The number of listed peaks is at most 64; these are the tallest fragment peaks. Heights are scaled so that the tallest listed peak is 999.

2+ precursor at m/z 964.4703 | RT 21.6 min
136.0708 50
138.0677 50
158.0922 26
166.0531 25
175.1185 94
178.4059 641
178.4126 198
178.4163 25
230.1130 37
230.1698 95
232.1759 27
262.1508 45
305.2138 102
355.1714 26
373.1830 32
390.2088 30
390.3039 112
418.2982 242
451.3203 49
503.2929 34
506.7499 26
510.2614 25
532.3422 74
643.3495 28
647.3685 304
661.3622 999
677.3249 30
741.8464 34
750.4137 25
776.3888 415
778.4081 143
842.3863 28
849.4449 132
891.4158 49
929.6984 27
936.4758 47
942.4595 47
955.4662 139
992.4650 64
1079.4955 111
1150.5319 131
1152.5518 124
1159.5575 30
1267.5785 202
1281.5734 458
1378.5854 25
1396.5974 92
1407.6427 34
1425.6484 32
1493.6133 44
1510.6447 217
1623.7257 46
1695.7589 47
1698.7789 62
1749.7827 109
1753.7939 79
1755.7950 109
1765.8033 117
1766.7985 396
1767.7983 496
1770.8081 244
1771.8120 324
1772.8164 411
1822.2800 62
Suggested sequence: [TMTpro]-LNDMASTDDGTLQSR
P(correct): 0.99
PTMs: a TMTpro tag on the N-terminus | Monoisotopic mass: 1926.9278 Da | Mass error: -0.9 ppm | Matched intensity: 54% | Order taken from the database: G10-T11
Labelled peaks: {"175.1185": "y1 +R", "262.1508": "y2 +S", "390.2088": "y3 +Q", "503.2929": "y4 +L", "661.3622": "y6 +GT", "776.3888": "y7 +D", "891.4158": "y8 +D", "992.4650": "y9 +T", "1079.4955": "y10 +S", "1150.5319": "y11 +A", "1281.5734": "y12 +M", "1396.5974": "y13 +D", "1510.6447": "y14 +N", "418.2982": "b1 +[TMTpro]-L", "532.3422": "b2 +N", "647.3685": "b3 +D", "778.4081": "b4 +M", "849.4449": "b5 +A", "936.4758": "b6 +S", "1152.5518": "b8 +TD", "1267.5785": "b9 +D", "1425.6484": "b11 +GT", "158.0922": "y1-NH3", "373.1830": "y3-NH3", "643.3495": "y6-H2O", "1378.5854": "y13-H2O", "1493.6133": "y14-NH3", "1407.6427": "b11-H2O", "390.3039": "a1", "750.4137": "a4", "955.4662": "prec-H2O²⁺", "305.2138": "cleaved tag"}

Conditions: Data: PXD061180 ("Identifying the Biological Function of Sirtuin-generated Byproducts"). The biological source of the sample is Homo sapiens. Sample conditions: strain: HCT116; material: cell lysate; extract: soluble fraction after 48-58 °C heat gradient; multiplexed treatments: water control, O-acetyl-ADP-ribose, ADP-ribose, nicotinamide, NAD, AMP (1 mM each). Proteins were cut into peptides with trypsin. The spectra come from Orbitrap Fusion Lumos, and fragmentation was by HCD.